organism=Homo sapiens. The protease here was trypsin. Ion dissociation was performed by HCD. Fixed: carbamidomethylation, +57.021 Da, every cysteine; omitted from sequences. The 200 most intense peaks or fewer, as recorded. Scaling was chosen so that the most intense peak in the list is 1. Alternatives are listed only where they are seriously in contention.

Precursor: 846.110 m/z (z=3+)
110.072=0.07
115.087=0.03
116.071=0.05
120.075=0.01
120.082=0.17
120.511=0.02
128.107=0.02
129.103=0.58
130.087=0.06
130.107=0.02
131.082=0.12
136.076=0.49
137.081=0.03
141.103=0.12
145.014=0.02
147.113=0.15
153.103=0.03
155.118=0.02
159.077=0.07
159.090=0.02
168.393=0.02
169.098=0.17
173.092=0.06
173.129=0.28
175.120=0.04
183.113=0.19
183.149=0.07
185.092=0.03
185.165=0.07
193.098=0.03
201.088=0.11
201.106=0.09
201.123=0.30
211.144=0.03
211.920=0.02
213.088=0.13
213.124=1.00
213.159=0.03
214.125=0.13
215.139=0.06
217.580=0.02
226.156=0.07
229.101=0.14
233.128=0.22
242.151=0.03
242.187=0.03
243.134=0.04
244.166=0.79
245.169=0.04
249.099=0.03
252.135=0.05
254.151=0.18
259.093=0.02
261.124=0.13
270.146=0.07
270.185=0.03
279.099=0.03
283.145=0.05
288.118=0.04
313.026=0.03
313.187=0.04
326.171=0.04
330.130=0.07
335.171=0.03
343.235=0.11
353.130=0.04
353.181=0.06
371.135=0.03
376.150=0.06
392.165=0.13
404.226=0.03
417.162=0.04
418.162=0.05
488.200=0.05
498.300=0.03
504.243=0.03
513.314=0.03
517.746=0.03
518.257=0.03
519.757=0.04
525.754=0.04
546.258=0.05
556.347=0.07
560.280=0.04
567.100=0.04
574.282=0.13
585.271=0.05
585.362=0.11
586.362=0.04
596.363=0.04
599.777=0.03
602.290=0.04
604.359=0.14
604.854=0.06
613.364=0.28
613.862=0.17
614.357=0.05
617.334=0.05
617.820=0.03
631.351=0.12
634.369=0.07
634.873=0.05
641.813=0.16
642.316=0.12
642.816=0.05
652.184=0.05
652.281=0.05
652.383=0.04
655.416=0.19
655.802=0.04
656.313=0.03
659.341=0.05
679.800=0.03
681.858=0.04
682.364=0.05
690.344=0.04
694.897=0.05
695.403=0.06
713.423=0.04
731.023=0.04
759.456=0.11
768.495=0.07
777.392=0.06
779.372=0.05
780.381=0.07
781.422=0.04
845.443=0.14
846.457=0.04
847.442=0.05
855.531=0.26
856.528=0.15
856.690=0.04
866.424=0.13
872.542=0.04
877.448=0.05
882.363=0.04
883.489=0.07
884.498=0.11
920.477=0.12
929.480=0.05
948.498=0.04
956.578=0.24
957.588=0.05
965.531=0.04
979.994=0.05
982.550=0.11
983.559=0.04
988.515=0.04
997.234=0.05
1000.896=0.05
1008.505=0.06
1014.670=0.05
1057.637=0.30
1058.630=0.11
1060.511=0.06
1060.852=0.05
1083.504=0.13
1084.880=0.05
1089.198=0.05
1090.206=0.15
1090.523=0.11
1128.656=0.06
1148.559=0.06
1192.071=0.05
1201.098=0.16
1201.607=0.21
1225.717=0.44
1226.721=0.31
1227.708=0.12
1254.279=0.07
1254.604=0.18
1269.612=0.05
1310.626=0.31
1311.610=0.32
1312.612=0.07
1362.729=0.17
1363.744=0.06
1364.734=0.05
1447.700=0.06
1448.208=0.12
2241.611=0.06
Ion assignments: y(1) 147.113, y(2) 244.166, y(3) 343.235, y(5) 556.347, y(6) 655.416, y(7) 768.495, y(8) 855.531, y(9) 956.578, y(10) 1057.637, y(11) 1128.656, y(12) 1225.717, y(12)++ 613.364, y(13)++ 694.897, b(2) 254.151, b(9) 1148.559, b(10) 1311.610, b(10)++ 656.313, y(1)-NH3 130.087, y(12)-H2O++ 604.359, a(1) 129.103, a(2) 226.156, internal-PAT-H2O 252.135, internal-PAT 270.146, internal-VNV 313.187, internal-PDY 376.150, internal-YPM 392.165, internal-PDYK 504.243, internal-PYPMY 652.281, imm. Y 136.076, a(1) isotope 130.107, imm. Y isotope 137.081, y(2) isotope 245.169, y(12)++ isotope 613.862, y(13)++ isotope 695.403, y(8) isotope 856.528, y(9) isotope 957.588, y(12) isotope 1226.721, b(10) isotope 1312.612
Match: [+43.0058]-LPDYKPYPMYPATTSLVNVVPK
Conf.: almost certain
PTMs: carbamylation on the N-terminus
Explained intensity: 36%
Backbone bonds with an ion: 13 of 21
Species: Homo sapiens
Precursor neutral mass: 2535.308 Da